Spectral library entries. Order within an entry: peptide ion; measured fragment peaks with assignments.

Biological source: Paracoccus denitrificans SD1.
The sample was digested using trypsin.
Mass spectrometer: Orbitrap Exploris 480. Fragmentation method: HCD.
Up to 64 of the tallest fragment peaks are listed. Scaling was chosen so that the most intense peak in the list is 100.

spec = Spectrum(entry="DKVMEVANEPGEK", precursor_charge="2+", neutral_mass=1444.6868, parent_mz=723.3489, peakList={110.072: 5, 122.612: 5, 129.102: (62, "y1-H2O"), 136.076: 5, 147.113: (9, "y1"), 147.409: 4, 183.369: 4, 184.108: 4, 198.123: 5, 209.092: 18, 223.155: 6, 226.118: (57, "b2-H2O"), 227.103: (5, "b2-NH3"), 244.130: (60, "b2"), 244.153: 7, 249.161: 14, 256.166: 8, 261.091: (5, "internal-ME"), 265.926: 4, 284.122: (5, "internal-EPG"), 315.202: (7, "a3"), 318.801: 4, 325.188: (23, "b3-H2O"), 343.198: (57, "b3"), 430.230: (100, "y4"), 461.100: 4, 474.237: (19, "b4"), 541.261: (7, "y5-H2O"), 559.271: (6, "y5"), 603.280: (7, "b5"), 665.836: (7, "y12(2+)"), 673.313: (9, "y6"), 674.300: 5, 702.346: (8, "b6"), 714.349: (10, "precursor-H2O(2+)"), 744.353: (38, "y7"), 843.420: (38, "y8"), 955.473: 4, 972.468: (45, "y9"), 973.459: 16, 1016.471: (8, "b9"), 1103.501: (88, "y10"), 1168.472: 5, 1194.561: 7, 1202.575: (52, "y11")})
Conf.: confident, 99%

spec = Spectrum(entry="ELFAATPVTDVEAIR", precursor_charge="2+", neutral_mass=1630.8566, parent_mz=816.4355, peakList={120.081: (20, "imm(F)"), 122.289: 2, 130.183: 1, 173.092: (2, "internal-AT"), 175.119: (5, "y1"), 191.118: (2, "internal-FA-CO"), 197.129: (3, "internal-PV"), 201.087: (2, "internal-EA"), 215.139: (15, "a2"), 219.113: (6, "internal-FA"), 225.123: (3, "b2-H2O"), 237.123: 2, 243.134: (23, "b2"), 244.130: (3, "internal-AAT"), 261.160: (2, "internal-LF"), 272.124: 2, 290.150: (5, "internal-FAA"), 314.171: (3, "internal-EAI"), 332.197: (2, "internal-LFA"), 342.176: 2, 344.198: 3, 345.182: 2, 359.241: (3, "y3"), 372.192: (13, "b3-H2O"), 385.208: 3, 390.202: (12, "b3"), 391.199: (5, "internal-FAAT"), 419.193: 4, 443.229: (9, "b4-H2O"), 461.239: (6, "b4"), 486.265: 2, 487.255: 3, 500.278: (7, "y9(2+)"), 502.229: 2, 504.281: (4, "a5"), 514.264: (3, "b5-H2O"), 520.240: 2, 532.278: (5, "b5"), 541.795: (2, "y10-H2O(2+)"), 544.276: 2, 550.801: (4, "y10(2+)"), 577.313: (6, "y11-H2O(2+)"), 587.352: (7, "y5"), 588.303: 2, 597.302: 2, 605.329: (2, "a6"), 612.829: (2, "y12-H2O(2+)"), 615.314: (7, "b6-H2O"), 633.321: (3, "b6"), 686.367: (5, "y13-H2O(2+)"), 702.383: (2, "y6"), 798.924: 2, 803.424: (7, "y7"), 807.436: (2, "precursor-H2O(2+)"), 902.494: (5, "y8"), 999.547: (100, "y9"), 1056.566: 3, 1100.595: (36, "y10"), 1153.620: (5, "y11-H2O"), 1171.633: (26, "y11"), 1176.628: 2, 1224.660: (3, "y12-H2O"), 1242.670: (15, "y12"), 1389.745: (5, "y13")})
Conf.: confident, 99%